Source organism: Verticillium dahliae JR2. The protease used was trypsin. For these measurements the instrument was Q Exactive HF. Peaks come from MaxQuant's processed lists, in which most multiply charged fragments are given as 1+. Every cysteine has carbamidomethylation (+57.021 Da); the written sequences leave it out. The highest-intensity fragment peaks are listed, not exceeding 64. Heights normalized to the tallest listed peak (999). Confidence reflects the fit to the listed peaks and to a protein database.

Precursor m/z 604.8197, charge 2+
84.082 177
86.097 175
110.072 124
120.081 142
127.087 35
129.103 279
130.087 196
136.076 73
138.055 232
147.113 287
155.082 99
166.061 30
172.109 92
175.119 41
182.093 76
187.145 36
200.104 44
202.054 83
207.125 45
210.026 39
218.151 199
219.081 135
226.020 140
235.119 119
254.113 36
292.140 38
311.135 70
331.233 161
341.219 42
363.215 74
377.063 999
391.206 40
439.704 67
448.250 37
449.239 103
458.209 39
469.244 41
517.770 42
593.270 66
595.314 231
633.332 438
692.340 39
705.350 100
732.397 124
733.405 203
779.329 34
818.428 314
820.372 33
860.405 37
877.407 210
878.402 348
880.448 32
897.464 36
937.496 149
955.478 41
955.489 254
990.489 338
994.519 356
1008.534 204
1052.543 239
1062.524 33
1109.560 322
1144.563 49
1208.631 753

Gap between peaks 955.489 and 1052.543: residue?
Observed difference: 97.054. Matching residue: proline (P). Residue mass: 97.053.

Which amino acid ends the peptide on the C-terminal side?
Lysine (K)

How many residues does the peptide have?
The peptide is 12 residues long.

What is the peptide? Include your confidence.
VGPHSDVADLAK
Probability correct: 0.99

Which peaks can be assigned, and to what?
84.082 imm(K-NH3)
86.097 imm(L/I)
110.072 imm(H)
129.103 a2
130.087 y1-NH3
147.113 y1
218.151 y2
292.140 internal GPH
331.233 y3
363.215 a4
391.206 b4
439.704 b9 2+
469.244 y9-H2O 2+
517.770 y10-H2O 2+
593.270 b6
692.340 b7
818.428 y8
878.402 b9
955.489 y9
1052.543 y10
1062.524 b11
1109.560 y11
1208.631 p

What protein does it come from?
Ornithine carbamoyltransferase, mitochondrial (BJF96_g7930, A0AA44WBY5), residues 141 to 152 (shared; other genes: 1).